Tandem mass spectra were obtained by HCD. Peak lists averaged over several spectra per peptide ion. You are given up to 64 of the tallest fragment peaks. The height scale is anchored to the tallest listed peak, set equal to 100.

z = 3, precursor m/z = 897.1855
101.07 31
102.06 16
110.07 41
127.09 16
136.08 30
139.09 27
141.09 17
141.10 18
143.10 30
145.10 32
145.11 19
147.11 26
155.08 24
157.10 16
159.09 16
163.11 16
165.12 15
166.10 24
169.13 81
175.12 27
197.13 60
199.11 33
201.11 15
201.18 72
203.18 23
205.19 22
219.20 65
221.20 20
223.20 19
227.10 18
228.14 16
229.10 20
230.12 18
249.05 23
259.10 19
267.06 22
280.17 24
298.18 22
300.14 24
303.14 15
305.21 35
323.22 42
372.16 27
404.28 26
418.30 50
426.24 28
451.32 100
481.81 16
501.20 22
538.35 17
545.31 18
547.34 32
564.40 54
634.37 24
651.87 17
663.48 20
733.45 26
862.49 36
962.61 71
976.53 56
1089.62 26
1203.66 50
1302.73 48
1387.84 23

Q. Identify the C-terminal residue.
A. Lysine, i.e. K.

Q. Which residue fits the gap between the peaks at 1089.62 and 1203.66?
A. gap=114.04; residue=asparagine (N); residue mass=114.04

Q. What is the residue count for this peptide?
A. 19 residues.

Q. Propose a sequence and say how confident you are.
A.
- (itraq8)-LESVENLNVPVTQPMAVLK(itraq8) - 0.99

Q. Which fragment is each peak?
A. Q immonium at 101.07 | E immonium at 102.06 | int. PVT-H2O at 280.17 | int. PVT at 298.18 | int. PMA at 300.14 | intact tag at 305.21 | b1 at 418.30 | int. PVTQ at 426.24 | y1 at 451.32 | y6 2+ at 481.81 | b2 at 547.34 | y2 at 564.40 | b3 at 634.37 | y3 at 663.48 | b4 at 733.45 | b5 at 862.49 | y6 at 962.61 | b6 at 976.53 | b7 at 1089.62 | b8 at 1203.66 | b9 at 1302.73 | y10 at 1387.84

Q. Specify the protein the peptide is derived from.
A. Nuclease SbcCD subunit D (sbcD, P0AG76), residues 265 to 283.

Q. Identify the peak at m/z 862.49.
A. At m/z 862.49 the ion is b5, which denotes the first 5 residues (LESVE), charge 1+.

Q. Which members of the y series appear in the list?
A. y1, y2, y3, y6 and y10.

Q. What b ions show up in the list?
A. b1, b2, b3, b4, b5, b6, b7, b8 and b9.